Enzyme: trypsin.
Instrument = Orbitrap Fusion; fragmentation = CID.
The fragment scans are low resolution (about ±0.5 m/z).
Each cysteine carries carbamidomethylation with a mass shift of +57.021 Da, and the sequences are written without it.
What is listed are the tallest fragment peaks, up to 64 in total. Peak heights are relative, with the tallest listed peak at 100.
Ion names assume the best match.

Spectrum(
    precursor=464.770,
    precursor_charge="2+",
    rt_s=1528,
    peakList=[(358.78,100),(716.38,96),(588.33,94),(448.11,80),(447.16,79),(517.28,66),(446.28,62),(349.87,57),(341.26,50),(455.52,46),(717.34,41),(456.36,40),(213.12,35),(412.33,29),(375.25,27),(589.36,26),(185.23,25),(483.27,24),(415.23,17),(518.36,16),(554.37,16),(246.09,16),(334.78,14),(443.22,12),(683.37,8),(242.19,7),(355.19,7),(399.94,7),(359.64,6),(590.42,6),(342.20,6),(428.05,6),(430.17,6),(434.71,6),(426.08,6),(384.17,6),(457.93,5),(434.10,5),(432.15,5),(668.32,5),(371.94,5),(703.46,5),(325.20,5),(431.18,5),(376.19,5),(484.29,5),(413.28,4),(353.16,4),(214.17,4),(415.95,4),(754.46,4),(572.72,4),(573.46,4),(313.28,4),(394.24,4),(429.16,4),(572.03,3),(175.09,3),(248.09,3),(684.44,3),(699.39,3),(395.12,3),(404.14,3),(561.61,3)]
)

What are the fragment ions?
175.09 → y1
185.23 → a2
213.12 → b2
246.09 → y2
313.28 → a3
341.26 → b3
358.78 → y7²⁺
375.25 → y3
376.19 → y3 13C
394.24 → b4-H2O
412.33 → b4
413.28 → b4 13C
415.23 → y8²⁺
446.28 → y4
455.52 → precursor-H2O²⁺
483.27 → b5
484.29 → b5 13C
517.28 → y5
518.36 → y5 13C
554.37 → b6
588.33 → y6
589.36 → y6 13C
683.37 → b7
684.44 → b7 13C
699.39 → y7-NH3
716.38 → y7
717.34 → y7 13C
754.46 → b8

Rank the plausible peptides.
VLQAAAEAR
Match probability: 0.99

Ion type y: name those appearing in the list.
y1, y2, y3, y4, y5, y6, y7 and y8.

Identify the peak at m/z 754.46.
m/z 754.46: b8, the first 8 residues (VLQAAAEA), charge 1+.